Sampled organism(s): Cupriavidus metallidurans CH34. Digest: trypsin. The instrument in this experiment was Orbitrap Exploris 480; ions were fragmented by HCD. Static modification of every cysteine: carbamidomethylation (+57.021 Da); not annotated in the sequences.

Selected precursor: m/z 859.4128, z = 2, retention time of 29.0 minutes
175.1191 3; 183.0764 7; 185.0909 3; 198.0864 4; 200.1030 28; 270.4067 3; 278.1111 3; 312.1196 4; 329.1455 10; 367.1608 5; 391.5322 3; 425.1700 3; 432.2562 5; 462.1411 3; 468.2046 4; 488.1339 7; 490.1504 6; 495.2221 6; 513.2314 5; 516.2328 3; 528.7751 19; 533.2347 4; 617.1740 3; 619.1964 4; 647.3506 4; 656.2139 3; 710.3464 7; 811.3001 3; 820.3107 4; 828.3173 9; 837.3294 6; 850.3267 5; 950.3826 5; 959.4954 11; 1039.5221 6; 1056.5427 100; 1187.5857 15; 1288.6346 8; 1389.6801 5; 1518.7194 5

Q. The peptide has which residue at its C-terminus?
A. The residue is arginine (R).

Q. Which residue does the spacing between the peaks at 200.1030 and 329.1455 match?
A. Gap of 129.0425 observed, consistent with residue mass 129.0426 for glutamate (E).

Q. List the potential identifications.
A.
#1 AQETTMPPSQAQTTAR (99%)

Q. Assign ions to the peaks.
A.
- y10, 1056.54
- b2, 200.10
- y10^2, 528.78
- y11, 1187.59
- y9, 959.50
- b3, 329.15
- y12, 1288.63
- b2-NH3, 183.08
- y10-NH3, 1039.52
- b5-H2O, 513.23
- y14, 1518.72
- y13, 1389.68
- y6, 647.35
- b3-NH3, 312.12
- internal PS, 185.09
- y1, 175.12

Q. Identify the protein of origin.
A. Acyl-CoA hydratase (paaG, Q1LIJ1), residues 2 to 17.

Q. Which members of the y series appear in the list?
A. y1, y6, y9, y10, y11, y12, y13 and y14.

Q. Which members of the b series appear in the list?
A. b2 and b3.

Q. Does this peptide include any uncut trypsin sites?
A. None were missed.